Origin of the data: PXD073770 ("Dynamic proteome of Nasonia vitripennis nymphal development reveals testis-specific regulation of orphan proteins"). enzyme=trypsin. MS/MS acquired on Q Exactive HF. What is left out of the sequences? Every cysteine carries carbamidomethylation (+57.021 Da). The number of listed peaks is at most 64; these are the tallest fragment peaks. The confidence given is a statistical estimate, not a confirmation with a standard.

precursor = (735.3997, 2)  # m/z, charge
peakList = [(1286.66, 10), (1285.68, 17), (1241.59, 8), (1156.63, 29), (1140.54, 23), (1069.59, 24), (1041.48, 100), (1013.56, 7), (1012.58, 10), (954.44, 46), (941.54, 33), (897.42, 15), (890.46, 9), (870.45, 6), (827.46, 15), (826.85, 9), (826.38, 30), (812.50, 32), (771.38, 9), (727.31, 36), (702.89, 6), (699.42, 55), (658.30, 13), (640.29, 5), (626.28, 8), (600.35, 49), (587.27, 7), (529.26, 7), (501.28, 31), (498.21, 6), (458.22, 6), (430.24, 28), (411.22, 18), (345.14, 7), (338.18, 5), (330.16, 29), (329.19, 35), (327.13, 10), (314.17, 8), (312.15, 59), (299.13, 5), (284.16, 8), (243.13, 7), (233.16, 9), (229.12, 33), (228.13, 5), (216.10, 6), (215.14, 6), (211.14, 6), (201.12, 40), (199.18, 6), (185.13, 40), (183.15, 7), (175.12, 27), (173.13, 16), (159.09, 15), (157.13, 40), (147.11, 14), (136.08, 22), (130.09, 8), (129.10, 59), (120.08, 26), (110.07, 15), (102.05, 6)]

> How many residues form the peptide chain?
Its length is 15 residues.

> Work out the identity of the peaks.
[(175.12, "y(1)"), (329.19, "y(3)"), (430.24, "y(4)"), (501.28, "y(5)"), (600.35, "y(6)"), (699.42, "y(7)"), (812.50, "y(8)"), (941.54, "y(9)"), (1012.58, "y(10)"), (1069.59, "y(11)"), (1156.63, "y(12)"), (1285.68, "y(13)"), (185.13, "b(2)"), (314.17, "b(3)"), (458.22, "b(5)"), (529.26, "b(6)"), (658.30, "b(7)"), (771.38, "b(8)"), (870.45, "b(9)"), (640.29, "b(7)-H2O"), (157.13, "a(2)"), (216.10, "SGA internal"), (345.14, "ESGA internal"), (102.05, "immonium E")]

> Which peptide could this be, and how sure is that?
ALESGAEIVVATPGR
Probability: 0.99
Lower-ranked matches: none found
Likely co-fragmented peptide: DLTVSGAVTQCYR [z=2] - b(2) 229.12, b(3) 330.16, y(2) 338.18, y(3) 498.21, y(5) 727.31, y(6) 826.38, y(7) 897.42, y(8) 954.44, y(9) 1041.48, y(10) 1140.54, y(11) 1241.59